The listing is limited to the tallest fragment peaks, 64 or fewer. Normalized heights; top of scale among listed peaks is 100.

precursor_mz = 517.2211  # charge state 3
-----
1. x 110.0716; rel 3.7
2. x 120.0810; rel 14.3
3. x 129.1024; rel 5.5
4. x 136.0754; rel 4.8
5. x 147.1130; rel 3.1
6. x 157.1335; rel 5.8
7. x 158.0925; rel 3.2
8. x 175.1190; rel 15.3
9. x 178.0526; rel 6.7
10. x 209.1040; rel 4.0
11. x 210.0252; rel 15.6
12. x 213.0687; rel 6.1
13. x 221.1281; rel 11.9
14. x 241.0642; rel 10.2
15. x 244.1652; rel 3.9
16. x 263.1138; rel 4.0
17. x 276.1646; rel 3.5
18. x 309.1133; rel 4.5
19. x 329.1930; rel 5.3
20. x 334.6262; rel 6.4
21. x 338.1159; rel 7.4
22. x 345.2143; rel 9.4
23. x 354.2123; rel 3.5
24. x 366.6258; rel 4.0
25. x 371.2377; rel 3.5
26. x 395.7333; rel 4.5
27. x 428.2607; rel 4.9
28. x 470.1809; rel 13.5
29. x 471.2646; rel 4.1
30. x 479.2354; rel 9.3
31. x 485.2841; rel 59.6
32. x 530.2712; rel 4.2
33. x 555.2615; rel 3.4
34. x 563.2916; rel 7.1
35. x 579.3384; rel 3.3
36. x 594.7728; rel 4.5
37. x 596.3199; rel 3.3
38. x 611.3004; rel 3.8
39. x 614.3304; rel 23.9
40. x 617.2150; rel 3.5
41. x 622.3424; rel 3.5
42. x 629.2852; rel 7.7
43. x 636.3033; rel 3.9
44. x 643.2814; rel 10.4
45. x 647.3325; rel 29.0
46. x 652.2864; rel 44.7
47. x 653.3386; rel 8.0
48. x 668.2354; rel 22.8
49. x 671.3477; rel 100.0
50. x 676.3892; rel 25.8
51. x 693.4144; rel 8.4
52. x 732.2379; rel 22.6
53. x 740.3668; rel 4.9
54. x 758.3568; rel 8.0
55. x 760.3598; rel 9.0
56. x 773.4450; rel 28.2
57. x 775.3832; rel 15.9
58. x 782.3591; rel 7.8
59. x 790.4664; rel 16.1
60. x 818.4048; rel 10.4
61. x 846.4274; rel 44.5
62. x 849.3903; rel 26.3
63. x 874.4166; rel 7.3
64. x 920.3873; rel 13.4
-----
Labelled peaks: 175.12 y(1) +R; 371.24 y(3) +PV; 428.26 y(4) +G; 485.28 y(5) +G; 614.33 y(6) +E; 671.35 y(7) +G; 818.40 y(8) +F; 209.10 b(2) +AH; 470.18 b(5) +GM(ox)G; 617.22 b(6) +M(ox); 309.11 b(6)++; 732.24 b(7) +D; 366.63 b(7)++; 158.09 y(1)-NH3; 354.21 y(3)-NH3; 596.32 y(6)-H2O; 653.34 y(7)-H2O; 110.07 Imm-H; 120.08 Imm-F
Sequence: AHGM(ox)GM(ox)DFGEGGPVR
Certainty: near certain, 99%
Elemental formula: C63H96N20O22S2 | Theoretical neutral mass: 1548.6449 Da | Precursor error: -2.2 ppm | Explained intensity: 38% | Cleavages seen: 10 of 14 | Source protein: J domain-containing protein (CHLRE_04g213985v5, A0A2K3DT94) | Position in protein: 89-103 | Species: Chlamydomonas reinhardtii | Neutral mass: 1548.641 Da

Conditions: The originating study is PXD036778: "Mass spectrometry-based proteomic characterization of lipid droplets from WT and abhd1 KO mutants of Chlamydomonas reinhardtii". The analysed material came from Chlamydomonas reinhardtii. Conditions of this sample: material: isolated lipid droplets; treatment: nitrogen starvation; genotype: abhd1-1 knockout. The peptides result from digestion with trypsin. Acquisition instrument: Q Exactive HF.